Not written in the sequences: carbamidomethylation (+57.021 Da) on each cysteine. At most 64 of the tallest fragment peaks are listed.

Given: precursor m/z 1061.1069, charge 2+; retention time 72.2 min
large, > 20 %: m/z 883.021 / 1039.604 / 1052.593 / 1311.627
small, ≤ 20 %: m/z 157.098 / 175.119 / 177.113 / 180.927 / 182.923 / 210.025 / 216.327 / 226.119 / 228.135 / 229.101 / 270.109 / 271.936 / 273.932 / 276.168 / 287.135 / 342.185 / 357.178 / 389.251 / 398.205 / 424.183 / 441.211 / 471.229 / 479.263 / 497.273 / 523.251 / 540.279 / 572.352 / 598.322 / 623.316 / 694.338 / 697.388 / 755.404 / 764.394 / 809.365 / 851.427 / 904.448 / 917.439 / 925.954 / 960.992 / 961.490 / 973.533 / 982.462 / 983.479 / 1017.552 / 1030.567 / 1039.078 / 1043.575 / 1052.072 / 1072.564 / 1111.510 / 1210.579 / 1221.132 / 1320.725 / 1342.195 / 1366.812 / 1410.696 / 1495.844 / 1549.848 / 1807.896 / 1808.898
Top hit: [Carbamyl]-LAELREPTLQLIEQVGLR
Estimated probability: 0.40
Other contenders: none of these (0.60)
Precursor neutral mass: 2120.199 Da
Marked peaks:
mz,ion
1052.593,precursor-NH3++
883.021,y15++
175.119,y1
1366.812,y12
157.098,b1
572.352,y5
1495.844,y13
755.404,b6
228.135,b2
357.178,b3
1549.848,b13

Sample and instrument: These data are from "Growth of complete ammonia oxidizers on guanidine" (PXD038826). The sample originates from Candidatus Nitrospira inopinata. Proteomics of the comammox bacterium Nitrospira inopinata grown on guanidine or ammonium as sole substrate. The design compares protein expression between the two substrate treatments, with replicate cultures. Cleavage enzyme: trypsin. The peptide ions were fragmented by HCD; the mass spectrometer was Q Exactive HF.